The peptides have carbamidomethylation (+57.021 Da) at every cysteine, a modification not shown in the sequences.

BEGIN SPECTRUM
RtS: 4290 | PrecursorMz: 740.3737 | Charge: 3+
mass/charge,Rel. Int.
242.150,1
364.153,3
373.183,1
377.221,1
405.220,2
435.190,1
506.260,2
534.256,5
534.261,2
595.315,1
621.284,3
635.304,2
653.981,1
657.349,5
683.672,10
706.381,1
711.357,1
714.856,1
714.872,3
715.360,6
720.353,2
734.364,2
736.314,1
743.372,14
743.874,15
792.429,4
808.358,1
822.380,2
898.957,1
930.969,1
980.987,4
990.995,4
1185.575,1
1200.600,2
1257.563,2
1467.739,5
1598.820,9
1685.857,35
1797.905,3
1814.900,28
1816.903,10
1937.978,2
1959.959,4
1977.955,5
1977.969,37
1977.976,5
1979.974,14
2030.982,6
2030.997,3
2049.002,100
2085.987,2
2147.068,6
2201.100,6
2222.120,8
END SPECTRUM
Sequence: AVAYESLGDLHDGVMSASVIGK
P(correct): 0.90
Mods: none
Calculated monoisotopic mass: 2218.0940 Da
Share of listed intensity explained: 67%
Bonds covered: 10 of 21
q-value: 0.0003
Order not fixed by the main ion series: A1-V2, H11-V14, M15-K22
Peak labels: b_3 242.150; AYE internal 364.153; a_4 377.221; b_4 405.220; a_5 506.260; b_5 534.256; b_6 621.284; y_13++ 657.349; y_20+++ 683.672; a_7 706.381; y_14++ 714.856; b_7 734.364; y_15++ 743.372; y_15++ isotope 743.874; y_8 792.429; y_18-H2O++ 898.957; y_19-NH3++ 980.987; y_12 1200.600; y_15-H2O 1467.739; y_16 1598.820; y_17 1685.857; y_18 1814.900; y_19-H2O 1959.959; y_19 1977.955; y_20-H2O 2030.982; y_20 2049.002

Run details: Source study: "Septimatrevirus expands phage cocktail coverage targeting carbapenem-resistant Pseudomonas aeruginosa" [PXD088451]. Proteolysis: trypsin. Data acquired on timsTOF HT.